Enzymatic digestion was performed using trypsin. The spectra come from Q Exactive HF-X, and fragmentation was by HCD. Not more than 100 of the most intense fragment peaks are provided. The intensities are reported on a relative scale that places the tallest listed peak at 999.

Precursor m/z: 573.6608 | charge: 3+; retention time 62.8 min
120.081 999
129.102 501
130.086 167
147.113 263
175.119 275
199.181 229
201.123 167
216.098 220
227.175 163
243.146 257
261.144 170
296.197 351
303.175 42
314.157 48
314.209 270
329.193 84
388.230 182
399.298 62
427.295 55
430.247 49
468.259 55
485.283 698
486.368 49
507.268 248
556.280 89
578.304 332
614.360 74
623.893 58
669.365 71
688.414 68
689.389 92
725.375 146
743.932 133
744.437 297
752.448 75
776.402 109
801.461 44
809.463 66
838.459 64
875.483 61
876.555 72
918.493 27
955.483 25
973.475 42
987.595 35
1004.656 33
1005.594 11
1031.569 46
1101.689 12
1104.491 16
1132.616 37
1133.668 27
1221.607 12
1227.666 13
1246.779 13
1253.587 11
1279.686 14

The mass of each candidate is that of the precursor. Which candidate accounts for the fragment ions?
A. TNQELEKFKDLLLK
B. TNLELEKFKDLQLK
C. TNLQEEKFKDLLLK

It is A, TNQELEKFKDLLLK. Number of matched b and y ions: 10 for A, 4 for B and 7 for C.

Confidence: 99%
Marked peaks: 120.081 imm. F, 129.102 y1-H2O, 147.113 y1, 216.098 b2, 130.086 y1-NH3, 743.932 y12-NH3(2+), 752.448 y12(2+), 876.555 y7, 688.414 y11(2+), 809.463 y13(2+), 623.893 y10(2+), 486.368 y4, 1004.656 y8, 1246.779 y10